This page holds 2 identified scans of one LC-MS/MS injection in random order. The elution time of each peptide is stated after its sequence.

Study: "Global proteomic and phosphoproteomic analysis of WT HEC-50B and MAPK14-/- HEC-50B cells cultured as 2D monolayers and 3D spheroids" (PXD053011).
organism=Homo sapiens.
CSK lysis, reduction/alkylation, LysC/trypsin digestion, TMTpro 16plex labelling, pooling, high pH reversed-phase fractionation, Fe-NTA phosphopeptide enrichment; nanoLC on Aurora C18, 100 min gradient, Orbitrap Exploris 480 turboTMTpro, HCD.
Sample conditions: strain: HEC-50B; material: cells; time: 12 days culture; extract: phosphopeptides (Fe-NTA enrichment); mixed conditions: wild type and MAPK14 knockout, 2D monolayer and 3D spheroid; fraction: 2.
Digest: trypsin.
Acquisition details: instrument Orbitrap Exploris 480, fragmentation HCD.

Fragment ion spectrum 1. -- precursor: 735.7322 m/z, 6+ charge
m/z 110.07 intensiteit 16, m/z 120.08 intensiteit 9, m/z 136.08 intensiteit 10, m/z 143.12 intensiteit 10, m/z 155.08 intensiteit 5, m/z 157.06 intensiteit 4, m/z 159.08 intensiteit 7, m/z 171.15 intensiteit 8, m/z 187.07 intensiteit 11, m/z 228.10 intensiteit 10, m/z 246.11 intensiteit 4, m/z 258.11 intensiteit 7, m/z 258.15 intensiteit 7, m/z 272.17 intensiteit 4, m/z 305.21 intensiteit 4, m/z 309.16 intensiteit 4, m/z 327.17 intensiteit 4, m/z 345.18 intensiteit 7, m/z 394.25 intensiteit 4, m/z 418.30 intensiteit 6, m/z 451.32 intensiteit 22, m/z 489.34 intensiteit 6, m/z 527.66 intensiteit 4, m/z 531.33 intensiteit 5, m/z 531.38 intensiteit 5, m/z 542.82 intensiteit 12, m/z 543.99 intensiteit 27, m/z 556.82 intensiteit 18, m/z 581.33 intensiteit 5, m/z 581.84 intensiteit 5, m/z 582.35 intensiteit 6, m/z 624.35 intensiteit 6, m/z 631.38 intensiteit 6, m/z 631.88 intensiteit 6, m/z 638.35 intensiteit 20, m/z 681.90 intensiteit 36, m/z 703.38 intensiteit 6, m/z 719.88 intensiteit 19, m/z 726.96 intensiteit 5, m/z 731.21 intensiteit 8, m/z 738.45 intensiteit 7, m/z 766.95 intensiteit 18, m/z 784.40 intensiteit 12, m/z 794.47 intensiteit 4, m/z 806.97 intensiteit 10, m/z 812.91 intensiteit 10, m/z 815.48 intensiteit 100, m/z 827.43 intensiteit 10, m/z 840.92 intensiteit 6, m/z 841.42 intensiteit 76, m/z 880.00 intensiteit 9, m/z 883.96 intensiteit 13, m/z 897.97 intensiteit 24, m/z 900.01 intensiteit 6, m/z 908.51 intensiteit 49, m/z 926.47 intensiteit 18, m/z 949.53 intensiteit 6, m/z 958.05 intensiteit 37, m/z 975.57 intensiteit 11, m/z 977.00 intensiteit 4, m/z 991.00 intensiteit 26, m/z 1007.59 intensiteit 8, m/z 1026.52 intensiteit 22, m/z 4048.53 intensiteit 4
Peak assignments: imm. H at 110.07 | imm. Y at 136.08 | internal-PG at 155.08 | internal-SA at 159.08 | internal-EG at 187.07 | internal-SSA-18 at 228.10 | internal-SSA at 246.11 | internal-GEA at 258.11 | internal-AVS at 258.15 | y2 at 272.17 | whole tag at 305.21 | internal-AVSS at 345.18 | b1 at 418.30 | b2 at 531.38 | y15^3 at 543.99 | b7^2 at 556.82 | y10^2 at 581.84 | y10^2+i at 582.35 | y5-17 at 624.35 | y11^2 at 631.38 | y11^2+i at 631.88 | b8^2 at 638.35 | y12^2 at 681.90 | b9^2 at 719.88 | y13^2 at 738.45 | y14^2 at 766.95 | b10^2 at 784.40 | y7-17 at 794.47 | y15-17^2 at 806.97 | b11^2 at 812.91 | y15^2 at 815.48 | b12^2 at 841.42 | y16^2 at 880.00 | b13^2 at 897.97 | y17-17^2 at 900.01 | y17^2 at 908.51 | b14^2 at 926.47 | y18-17^2 at 949.53 | y18^2 at 958.05 | b6 at 975.57 | b15^2 at 991.00 | y19^2 at 1007.59 | b16^2 at 1026.52
Ranked matches:
  [+304.2071]-ILTVEDHYYEGGIGEAVSSAVVGEPGITVTHLAVNRVPR (0.99)
Retention time: 79.4 min

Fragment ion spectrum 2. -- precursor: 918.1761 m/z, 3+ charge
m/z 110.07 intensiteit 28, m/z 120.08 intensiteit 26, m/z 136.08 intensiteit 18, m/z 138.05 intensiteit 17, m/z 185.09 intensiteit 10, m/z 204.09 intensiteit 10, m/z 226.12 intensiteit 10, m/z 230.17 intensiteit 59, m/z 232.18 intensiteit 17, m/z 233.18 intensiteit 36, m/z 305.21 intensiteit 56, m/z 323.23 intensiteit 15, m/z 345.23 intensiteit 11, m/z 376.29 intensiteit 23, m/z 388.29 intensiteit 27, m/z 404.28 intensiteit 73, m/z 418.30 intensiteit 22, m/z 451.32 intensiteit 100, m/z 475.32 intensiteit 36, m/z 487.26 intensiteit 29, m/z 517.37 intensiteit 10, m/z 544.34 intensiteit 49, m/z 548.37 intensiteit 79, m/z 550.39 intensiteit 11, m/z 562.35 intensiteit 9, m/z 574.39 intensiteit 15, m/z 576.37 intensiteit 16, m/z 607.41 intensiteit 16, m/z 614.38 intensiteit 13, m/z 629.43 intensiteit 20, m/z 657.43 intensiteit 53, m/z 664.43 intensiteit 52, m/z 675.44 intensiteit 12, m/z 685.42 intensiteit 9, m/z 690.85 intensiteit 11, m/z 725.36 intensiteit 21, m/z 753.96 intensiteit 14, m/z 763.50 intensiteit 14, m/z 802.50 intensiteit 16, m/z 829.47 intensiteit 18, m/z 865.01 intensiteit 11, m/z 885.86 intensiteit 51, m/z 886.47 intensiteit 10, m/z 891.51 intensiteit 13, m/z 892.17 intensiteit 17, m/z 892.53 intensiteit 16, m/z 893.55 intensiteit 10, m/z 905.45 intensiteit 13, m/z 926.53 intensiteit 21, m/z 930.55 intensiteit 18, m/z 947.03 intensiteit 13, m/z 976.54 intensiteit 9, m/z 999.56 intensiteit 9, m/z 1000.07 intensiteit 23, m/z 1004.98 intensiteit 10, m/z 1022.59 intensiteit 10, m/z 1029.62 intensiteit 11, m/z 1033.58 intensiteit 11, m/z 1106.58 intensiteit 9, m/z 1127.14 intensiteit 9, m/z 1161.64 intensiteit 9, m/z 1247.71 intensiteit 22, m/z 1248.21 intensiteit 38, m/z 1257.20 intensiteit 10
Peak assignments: imm. F at 120.08 | whole tag at 305.21 | a1 at 376.29 | b1 at 404.28 | y1 at 451.32 | b2 at 475.32 | b3-98 at 544.34 | y2 at 550.39 | y3 at 607.41 | b4-98 at 657.43 | y4 at 664.43 | y5 at 763.50 | y10^2 at 865.01 | y6 at 892.53 | b7-98 at 926.53 | y13^2 at 999.56
Ranked matches:
  [+304.2071]-VAS[+79.9663]LPGDFK[+304.2071]QEEVGGVK[+304.2071] (0.99)
Retention time: 67.0 min